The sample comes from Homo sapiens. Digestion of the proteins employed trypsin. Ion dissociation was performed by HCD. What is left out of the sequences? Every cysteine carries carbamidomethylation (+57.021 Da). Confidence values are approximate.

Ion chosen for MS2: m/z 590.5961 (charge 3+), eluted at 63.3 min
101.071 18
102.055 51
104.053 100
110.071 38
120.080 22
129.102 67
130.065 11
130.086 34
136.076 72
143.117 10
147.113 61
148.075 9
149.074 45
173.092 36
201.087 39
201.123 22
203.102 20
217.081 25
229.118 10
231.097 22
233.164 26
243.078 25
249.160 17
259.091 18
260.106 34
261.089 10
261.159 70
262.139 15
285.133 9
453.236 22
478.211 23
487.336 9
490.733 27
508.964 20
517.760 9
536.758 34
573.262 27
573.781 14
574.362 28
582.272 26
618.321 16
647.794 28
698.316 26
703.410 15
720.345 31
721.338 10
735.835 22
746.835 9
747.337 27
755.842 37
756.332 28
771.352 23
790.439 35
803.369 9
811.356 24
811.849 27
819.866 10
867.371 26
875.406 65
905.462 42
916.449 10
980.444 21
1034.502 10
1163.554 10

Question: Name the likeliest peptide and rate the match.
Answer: MQDTMEEN[Deamidated]SESALRK, firm, 99%

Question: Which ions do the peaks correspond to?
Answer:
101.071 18 imm Q
102.055 51 imm E
104.053 100 imm M
110.071 38 unknown
120.080 22 unknown
129.102 67 y1-H2O
130.065 11 unknown
130.086 34 y1-NH3
136.076 72 unknown
143.117 10 unknown
147.113 61 y1
148.075 9 unknown
149.074 45 unknown
173.092 36 unknown
201.087 39 unknown
201.123 22 unknown
203.102 20 unknown
217.081 25 unknown
229.118 10 unknown
231.097 22 unknown
233.164 26 unknown
243.078 25 b2-NH3
249.160 17 unknown
259.091 18 unknown
260.106 34 b2
261.089 10 unknown
261.159 70 unknown
262.139 15 unknown
285.133 9 unknown
453.236 22 y8²⁺
478.211 23 unknown
487.336 9 y4
490.733 27 unknown
508.964 20 unknown
517.760 9 y9²⁺
536.758 34 unknown
573.262 27 unknown
573.781 14 unknown
574.362 28 y5
582.272 26 y10²⁺
618.321 16 unknown
647.794 28 y11²⁺
698.316 26 y12²⁺
703.410 15 y6
720.345 31 unknown
721.338 10 unknown
735.835 22 unknown
746.835 9 y13-H2O²⁺
747.337 27 y13-NH3²⁺
755.842 37 y13²⁺
756.332 28 unknown
771.352 23 unknown
790.439 35 y7
803.369 9 unknown
811.356 24 y14-NH3²⁺
811.849 27 unknown
819.866 10 y14²⁺
867.371 26 unknown
875.406 65 unknown
905.462 42 y8
916.449 10 unknown
980.444 21 unknown
1034.502 10 y9
1163.554 10 y10

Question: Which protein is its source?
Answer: Tyrosine-protein phosphatase non-receptor type 2 (PTPN2, P17706), residues 337 to 351.

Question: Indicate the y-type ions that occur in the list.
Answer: y1, y4, y5, y6, y7, y8, y9, y10, y11, y12, y13 and y14.

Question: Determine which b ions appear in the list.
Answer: b2.

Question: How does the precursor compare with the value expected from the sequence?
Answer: Error in ppm: +3.2 (calculated m/z 590.5942).